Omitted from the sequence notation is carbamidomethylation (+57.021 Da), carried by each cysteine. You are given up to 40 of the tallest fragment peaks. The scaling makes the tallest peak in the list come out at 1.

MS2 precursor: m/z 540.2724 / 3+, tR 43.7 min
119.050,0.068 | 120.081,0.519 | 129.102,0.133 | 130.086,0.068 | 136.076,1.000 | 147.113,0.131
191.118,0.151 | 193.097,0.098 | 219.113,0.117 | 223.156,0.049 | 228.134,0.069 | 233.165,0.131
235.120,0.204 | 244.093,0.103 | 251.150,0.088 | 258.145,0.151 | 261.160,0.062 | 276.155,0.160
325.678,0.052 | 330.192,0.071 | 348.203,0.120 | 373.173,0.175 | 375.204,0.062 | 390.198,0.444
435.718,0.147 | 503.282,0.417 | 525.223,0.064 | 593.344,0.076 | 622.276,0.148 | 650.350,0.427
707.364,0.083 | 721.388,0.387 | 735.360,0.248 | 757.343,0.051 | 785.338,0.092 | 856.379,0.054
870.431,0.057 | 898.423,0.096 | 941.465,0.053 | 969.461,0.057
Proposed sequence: LPHLGCGYAFINEK (99%)
Molecular formula: C74H111N19O20S
Calculated monoisotopic mass: 1617.7973 Da
Backbone bonds with an ion: 9 of 13
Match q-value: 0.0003
Neutral mass: 1617.795 Da
Stretches of unproven order: L1-H3, L4-C6
Fragment ions:
119.050,0.068 ? | 120.081,0.519 immonium F | 129.102,0.133 y1-H2O | 130.086,0.068 y1-NH3 | 136.076,1.000 immonium Y | 147.113,0.131 y1
191.118,0.151 int AF-CO | 193.097,0.098 ? | 219.113,0.117 int AF | 223.156,0.049 int HL-CO | 228.134,0.069 int IN | 233.165,0.131 int FI-CO
235.120,0.204 int PH | 244.093,0.103 int NE | 251.150,0.088 int HL | 258.145,0.151 y2-H2O | 261.160,0.062 int FI | 276.155,0.160 y2
325.678,0.052 y5²⁺ | 330.192,0.071 b3-H2O | 348.203,0.120 b3 | 373.173,0.175 y3-NH3 | 375.204,0.062 int FIN | 390.198,0.444 y3
435.718,0.147 ? | 503.282,0.417 y4 | 525.223,0.064 ? | 593.344,0.076 ? | 622.276,0.148 int PHLGCG | 650.350,0.427 y5
707.364,0.083 a7 | 721.388,0.387 y6 | 735.360,0.248 b7 | 757.343,0.051 ? | 785.338,0.092 ? | 856.379,0.054 ?
870.431,0.057 a8 | 898.423,0.096 b8 | 941.465,0.053 y8 | 969.461,0.057 b9

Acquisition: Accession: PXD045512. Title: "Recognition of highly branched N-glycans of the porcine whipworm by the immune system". The sample analysed here came from Trichuris suis. Protein digestion was performed with trypsin. Instrument = Q Exactive.